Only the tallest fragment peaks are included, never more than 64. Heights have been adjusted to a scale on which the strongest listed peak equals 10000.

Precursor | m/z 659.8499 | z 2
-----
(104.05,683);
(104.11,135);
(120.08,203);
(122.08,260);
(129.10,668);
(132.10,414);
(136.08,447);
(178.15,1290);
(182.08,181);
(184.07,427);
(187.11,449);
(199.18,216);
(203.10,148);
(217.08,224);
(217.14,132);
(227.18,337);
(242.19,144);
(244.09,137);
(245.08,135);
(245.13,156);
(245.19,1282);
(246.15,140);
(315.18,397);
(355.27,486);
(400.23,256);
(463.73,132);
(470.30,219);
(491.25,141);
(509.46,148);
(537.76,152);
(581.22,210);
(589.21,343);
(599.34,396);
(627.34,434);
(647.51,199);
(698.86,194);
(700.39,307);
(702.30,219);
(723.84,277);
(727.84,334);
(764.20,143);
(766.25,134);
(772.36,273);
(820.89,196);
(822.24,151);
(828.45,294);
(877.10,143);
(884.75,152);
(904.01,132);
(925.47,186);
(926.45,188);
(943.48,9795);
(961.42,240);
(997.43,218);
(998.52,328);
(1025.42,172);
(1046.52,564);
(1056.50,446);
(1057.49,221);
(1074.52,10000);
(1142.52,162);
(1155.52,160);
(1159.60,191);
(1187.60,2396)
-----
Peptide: KLIDETQDMLL (very high)
Share of listed intensity explained: 75% | Bonds covered: 9 of 10 | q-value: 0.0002 | Organism: Homo sapiens | Observed mass: 1317.685 Da | Order not shown by the fragments: K1-L2
Fragment annotation: 132.10 y1, 245.19 y2, 491.25 y4, 242.19 b2, 355.27 b3, 470.30 b4, 599.34 b5, 700.39 b6, 828.45 b7, 943.48 b8, 1074.52 b9, 537.76 b9 2+, 1187.60 b10, 227.18 y2-H2O, 925.47 b8-H2O, 926.45 b8-NH3, 463.73 b8-NH3 2+, 1056.50 b9-H2O, 1057.49 b9-NH3, 1046.52 a9, 1159.60 a10, 217.08 internal DE-CO, 217.14 internal ML-CO, 244.09 internal QD, 245.08 internal DE, 245.13 internal ML, 104.05 immonium M

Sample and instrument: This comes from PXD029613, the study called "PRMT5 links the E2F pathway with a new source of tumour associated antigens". The specimen is from Homo sapiens. Sample conditions: strain: HCT116; material: colon cancer cells. Keep in mind that nobody digested this sample with a protease before measuring it. The mass spectrometer was Orbitrap Fusion Lumos.